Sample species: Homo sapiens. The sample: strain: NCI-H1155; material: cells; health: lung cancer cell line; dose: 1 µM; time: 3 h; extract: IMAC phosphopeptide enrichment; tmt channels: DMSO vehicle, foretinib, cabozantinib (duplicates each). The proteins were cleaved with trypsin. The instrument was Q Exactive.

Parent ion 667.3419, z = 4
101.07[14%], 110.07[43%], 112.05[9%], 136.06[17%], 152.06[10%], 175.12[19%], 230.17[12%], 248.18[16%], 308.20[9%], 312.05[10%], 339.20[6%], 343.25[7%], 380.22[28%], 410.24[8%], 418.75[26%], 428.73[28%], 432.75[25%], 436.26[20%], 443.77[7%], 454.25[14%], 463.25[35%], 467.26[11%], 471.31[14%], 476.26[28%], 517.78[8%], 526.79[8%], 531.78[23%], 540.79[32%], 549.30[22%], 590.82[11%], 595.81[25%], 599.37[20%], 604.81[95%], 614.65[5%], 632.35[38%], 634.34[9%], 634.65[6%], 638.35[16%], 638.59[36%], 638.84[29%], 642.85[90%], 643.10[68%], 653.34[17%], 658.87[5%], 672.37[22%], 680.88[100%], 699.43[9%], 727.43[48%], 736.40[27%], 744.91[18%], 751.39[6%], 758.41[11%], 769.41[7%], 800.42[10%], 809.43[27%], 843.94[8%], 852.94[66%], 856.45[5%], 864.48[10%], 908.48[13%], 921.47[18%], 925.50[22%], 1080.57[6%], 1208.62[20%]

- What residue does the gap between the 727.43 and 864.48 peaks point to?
  That is a gap of 137.05, so it matches histidine (H) (residue mass 137.06).

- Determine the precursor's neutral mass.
  The value is 2665.338 Da, the product of (m/z − 1.00728) and 4.

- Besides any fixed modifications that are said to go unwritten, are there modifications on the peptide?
  Reportable modification: yes; a TMT 6/10/11-plex tag on the N-terminus and phosphorylation on S14.

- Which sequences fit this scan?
  (tmt)-LQQQHSEQPPLQPS(ph)PVMTRR
How sure: 0.95

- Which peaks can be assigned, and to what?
  101.07 is Imm-Q | 110.07 is Imm-H | 175.12 is y1 | 230.17 is cleaved tag | 308.20 is int PPL | 339.20 is int PLQ | 343.25 is b1 | 380.22 is y6++ | 432.75 is b5++ | 436.26 is int QPPL | 463.25 is y8-H3PO4++ | 467.26 is b6-H2O++ | 471.31 is b2 | 476.26 is b6++ | 531.78 is b7-H2O++ | 540.79 is b7++ | 595.81 is b8-H2O++ | 599.37 is b3 | 604.81 is b8++ | 632.35 is y11-H3PO4++ | 642.85 is precursor-H3PO4++++ | 643.10 is precursor-H3PO4++++ isotope | 653.34 is b9++ | 680.88 is y12-H3PO4++ | 699.43 is a4 | 727.43 is b4 | 744.91 is y13-H3PO4++ | 758.41 is b11++ | 809.43 is y14-H3PO4++ | 852.94 is y15-H3PO4++ | 864.48 is b5 | 921.47 is y16-H3PO4++ | 925.50 is y8-H3PO4 | 1080.57 is b7 | 1208.62 is b8